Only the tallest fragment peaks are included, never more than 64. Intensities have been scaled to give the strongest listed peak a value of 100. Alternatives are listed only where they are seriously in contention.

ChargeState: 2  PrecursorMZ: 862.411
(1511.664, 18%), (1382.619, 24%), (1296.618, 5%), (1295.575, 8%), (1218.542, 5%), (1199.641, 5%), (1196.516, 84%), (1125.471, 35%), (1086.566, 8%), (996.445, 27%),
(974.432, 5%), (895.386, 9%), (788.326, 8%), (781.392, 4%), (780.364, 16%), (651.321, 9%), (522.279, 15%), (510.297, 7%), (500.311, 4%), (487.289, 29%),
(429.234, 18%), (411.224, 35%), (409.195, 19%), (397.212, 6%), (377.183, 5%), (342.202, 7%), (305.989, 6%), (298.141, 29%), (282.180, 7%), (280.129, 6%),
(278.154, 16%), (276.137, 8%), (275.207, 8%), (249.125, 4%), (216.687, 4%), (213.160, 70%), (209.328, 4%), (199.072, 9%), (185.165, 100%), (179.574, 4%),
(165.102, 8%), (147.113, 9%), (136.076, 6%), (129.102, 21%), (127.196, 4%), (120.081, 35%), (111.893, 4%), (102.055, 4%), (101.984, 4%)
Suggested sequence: LVESVAETDEELMMK
Chance of being right: 99%
Explained intensity: 70%; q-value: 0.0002; Order not shown by the fragments: L1-V2
Peak labels: 102.055 (imm(E)); 129.102 (y1-H2O); 147.113 (y1); 185.165 (a2); 213.160 (b2); 278.154 (y2); 342.202 (b3); 409.195 (y3); 411.224 (b4-H2O); 429.234 (b4); 510.297 (b5-H2O); 522.279 (y4); 651.321 (y5); 780.364 (y6); 895.386 (y7); 996.445 (y8); 1125.471 (y9); 1196.516 (y10); 1295.575 (y11); 1382.619 (y12); 1511.664 (y13)

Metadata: The sample is from Clostridioides difficile 630. Cleavage enzyme: trypsin. Spectra were acquired by HCD fragmentation; the instrument was Q Exactive HF.